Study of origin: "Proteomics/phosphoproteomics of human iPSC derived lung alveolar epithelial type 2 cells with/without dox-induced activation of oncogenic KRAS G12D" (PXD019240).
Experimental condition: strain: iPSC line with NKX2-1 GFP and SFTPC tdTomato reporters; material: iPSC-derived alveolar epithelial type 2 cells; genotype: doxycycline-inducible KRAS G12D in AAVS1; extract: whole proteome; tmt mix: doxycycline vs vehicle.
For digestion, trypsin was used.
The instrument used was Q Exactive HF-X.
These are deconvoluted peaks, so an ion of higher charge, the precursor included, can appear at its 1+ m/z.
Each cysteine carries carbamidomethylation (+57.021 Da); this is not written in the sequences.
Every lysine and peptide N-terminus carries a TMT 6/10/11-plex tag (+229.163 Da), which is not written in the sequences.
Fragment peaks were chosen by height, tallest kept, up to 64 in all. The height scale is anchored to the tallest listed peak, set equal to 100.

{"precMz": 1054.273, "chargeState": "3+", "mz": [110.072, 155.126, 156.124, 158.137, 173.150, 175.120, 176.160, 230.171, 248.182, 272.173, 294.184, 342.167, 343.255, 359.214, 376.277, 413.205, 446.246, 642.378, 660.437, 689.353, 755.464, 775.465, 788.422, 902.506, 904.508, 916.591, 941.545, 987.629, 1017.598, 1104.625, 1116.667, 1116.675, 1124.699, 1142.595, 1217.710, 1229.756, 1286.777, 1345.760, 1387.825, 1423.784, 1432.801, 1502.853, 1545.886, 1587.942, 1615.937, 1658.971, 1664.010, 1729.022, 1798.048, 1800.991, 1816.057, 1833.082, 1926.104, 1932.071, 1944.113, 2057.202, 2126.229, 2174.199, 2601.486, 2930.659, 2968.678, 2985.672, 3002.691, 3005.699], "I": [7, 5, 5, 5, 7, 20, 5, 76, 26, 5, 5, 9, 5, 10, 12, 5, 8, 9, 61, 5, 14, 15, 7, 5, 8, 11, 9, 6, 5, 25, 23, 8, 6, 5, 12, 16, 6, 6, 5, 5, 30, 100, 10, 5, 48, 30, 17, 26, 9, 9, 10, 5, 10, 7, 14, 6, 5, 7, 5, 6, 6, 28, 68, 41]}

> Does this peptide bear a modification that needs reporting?
Negative.

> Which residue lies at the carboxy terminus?
R, arginine.

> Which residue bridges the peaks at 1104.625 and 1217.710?
It works out to 113.085, which fits leucine or isoleucine (L/I) (residue mass 113.084).

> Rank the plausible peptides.
ESLKAELGTDLLSQLSLEDQKR
Estimated confidence: very high

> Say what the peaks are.
175.12 -> y1; 230.17 -> cleaved tag; 359.21 -> b1; 446.25 -> b2; 660.44 -> y3; 775.47 -> y4; 904.51 -> y5; 916.59 -> b4; 987.63 -> b5; 1017.60 -> y6; 1104.63 -> y7; 1116.67 -> b6; 1217.71 -> y8; 1229.76 -> b7; 1286.78 -> b8; 1345.76 -> y9; 1387.83 -> b9; 1432.80 -> y10; 1502.85 -> b10; 1545.89 -> y11; 1587.94 -> a11; 1615.94 -> b11; 1658.97 -> y12; 1729.02 -> b12; 1798.05 -> b13-H2O; 1816.06 -> b13; 1926.10 -> b14-H2O; 1932.07 -> y15; 1944.11 -> b14; 2057.20 -> b15; 2126.23 -> b16-H2O; 2174.20 -> y17; 2968.68 -> b21-H2O

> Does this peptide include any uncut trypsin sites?
n = 2; after K4 and K21.

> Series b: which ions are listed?
b1, b2, b4, b5, b6, b7, b8, b9, b10, b11, b12, b13, b14 and b15.

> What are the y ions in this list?
y1, y3, y4, y5, y6, y7, y8, y9, y10, y11, y12, y15 and y17.